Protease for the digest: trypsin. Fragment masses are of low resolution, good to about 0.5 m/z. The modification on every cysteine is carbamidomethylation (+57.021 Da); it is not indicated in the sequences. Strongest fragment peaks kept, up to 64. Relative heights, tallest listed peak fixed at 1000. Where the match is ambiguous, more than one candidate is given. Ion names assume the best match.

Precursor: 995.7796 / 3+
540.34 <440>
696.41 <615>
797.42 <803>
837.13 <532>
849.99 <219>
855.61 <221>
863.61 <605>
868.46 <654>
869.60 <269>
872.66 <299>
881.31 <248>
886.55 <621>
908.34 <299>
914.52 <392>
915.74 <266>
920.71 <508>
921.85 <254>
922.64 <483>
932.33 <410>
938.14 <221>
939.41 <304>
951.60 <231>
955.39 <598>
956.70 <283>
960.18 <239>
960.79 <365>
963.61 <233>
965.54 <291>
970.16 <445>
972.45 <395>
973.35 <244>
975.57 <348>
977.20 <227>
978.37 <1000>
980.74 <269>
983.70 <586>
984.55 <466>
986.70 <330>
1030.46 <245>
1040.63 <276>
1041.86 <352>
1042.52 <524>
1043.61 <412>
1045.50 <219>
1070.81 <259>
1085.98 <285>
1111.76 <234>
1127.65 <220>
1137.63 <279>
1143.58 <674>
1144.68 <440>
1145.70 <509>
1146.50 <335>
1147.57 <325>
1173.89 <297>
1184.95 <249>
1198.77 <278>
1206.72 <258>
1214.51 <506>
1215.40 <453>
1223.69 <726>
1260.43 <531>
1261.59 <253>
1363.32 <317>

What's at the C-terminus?
K (lysine).

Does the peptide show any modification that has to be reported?
No, none to report.

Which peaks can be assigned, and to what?
540.34	y4
696.41	y6
797.42	y7
868.46	y8
955.39	y9
1042.52	y10
1143.58	y11
1214.51	y12
863.61	y16^2
920.71	y17^2
970.16	y18^2
837.13	b14^2
886.55	b15^2
972.45	b17^2
1145.70	b21^2
1223.69	b23^2
1030.46	b9-17
963.61	b17-18^2
1085.98	b20-18^2
869.60	y8 iso1
1043.61	y10 iso1
1144.68	y11 iso1
1215.40	y12 iso1

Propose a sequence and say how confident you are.
1. MDKVDEDDVVNPWEVATSSATGVDYDK [near certain]

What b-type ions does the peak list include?
b14, b15, b17, b21 and b23.

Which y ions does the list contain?
y4, y6, y7, y8, y9, y10, y11, y12, y16, y17 and y18.

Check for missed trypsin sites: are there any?
1, located after K3.

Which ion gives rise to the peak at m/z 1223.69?
m/z 1223.69: b23^2, the first 23 residues (MDKVDEDDVVNPWEVATSSATGV), charge 2+.